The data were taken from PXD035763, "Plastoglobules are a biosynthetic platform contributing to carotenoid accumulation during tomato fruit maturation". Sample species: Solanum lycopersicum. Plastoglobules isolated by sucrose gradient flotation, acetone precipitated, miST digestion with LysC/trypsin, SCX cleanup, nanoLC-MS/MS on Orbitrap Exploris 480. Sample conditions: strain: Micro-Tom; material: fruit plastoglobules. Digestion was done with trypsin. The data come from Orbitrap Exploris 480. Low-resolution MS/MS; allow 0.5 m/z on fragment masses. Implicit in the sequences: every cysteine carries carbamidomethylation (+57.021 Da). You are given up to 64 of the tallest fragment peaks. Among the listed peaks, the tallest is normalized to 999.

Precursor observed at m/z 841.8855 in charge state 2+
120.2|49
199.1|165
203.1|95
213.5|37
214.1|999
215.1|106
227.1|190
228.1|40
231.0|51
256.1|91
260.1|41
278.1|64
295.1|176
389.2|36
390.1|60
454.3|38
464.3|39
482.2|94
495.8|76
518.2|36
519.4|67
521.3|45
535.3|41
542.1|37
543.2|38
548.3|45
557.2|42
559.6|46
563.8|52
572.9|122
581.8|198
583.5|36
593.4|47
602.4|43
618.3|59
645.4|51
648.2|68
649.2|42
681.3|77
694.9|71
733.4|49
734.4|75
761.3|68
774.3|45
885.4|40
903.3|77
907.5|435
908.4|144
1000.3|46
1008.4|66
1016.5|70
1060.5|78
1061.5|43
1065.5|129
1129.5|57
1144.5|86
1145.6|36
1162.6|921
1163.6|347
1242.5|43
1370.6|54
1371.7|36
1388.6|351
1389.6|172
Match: FM(ox)PEPGTPEYEELK
Estimated confidence: secure, 99%
Monoisotopic mass: 1681.7545 Da
Share of listed intensity explained: 51%
Cleavages seen: 9 of 13
Stretches of unproven order: F1-M2, P3-E4, P8-E9, L13-K14
Annotation: y2+ at 260.1 | b2-NH3+ at 278.1 | b2+ at 295.1 | y3+ at 389.2 | y7++ at 454.3 | y4+ at 518.2 | b4+ at 521.3 | y10-H2O++ at 572.9 | y10++ at 581.8 | b5+ at 618.3 | y5+ at 681.3 | y12++ at 694.9 | y7+ at 907.5 | y7+ iso1 at 908.4 | y8+ at 1008.4 | y9+ at 1065.5 | y10-H2O+ at 1144.5 | y10+ at 1162.6 | y10+ iso1 at 1163.6 | y12-H2O+ at 1370.6 | y12+ at 1388.6 | y12+ iso1 at 1389.6